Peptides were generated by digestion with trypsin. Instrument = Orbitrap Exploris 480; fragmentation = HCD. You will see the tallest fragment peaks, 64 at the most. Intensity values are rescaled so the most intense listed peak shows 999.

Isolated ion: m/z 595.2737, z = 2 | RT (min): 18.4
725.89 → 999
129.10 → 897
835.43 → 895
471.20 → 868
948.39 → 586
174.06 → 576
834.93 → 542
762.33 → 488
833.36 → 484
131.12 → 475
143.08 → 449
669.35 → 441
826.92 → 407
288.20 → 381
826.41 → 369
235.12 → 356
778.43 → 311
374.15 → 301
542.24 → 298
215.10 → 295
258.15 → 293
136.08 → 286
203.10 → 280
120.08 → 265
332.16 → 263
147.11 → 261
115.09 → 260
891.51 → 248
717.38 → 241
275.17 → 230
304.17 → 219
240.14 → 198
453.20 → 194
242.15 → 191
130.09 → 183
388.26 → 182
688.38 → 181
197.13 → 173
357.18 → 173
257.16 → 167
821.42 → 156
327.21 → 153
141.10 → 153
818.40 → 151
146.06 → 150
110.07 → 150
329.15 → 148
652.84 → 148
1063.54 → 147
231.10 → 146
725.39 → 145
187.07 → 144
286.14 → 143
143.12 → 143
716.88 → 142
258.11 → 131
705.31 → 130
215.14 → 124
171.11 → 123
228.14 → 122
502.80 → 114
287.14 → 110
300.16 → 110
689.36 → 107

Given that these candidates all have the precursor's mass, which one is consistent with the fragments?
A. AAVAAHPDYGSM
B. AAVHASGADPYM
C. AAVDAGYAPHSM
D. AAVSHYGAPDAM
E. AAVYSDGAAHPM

C, i.e. AAVDAGYAPHSM. b and y ions with a match: 3 for A, 3 for B, 10 for C, 3 for D and 3 for E.

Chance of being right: 99%
Fragment ions: 110.07 is imm. H, 115.09 is a2, 136.08 is imm. Y, 143.08 is b2, 242.15 is b3, 286.14 is internal AVD, 332.16 is internal YAP, 357.18 is b4, 374.15 is y3, 453.20 is y4-H2O, 471.20 is y4, 542.24 is y5, 705.31 is y6, 762.33 is y7, 833.36 is y8, 948.39 is y9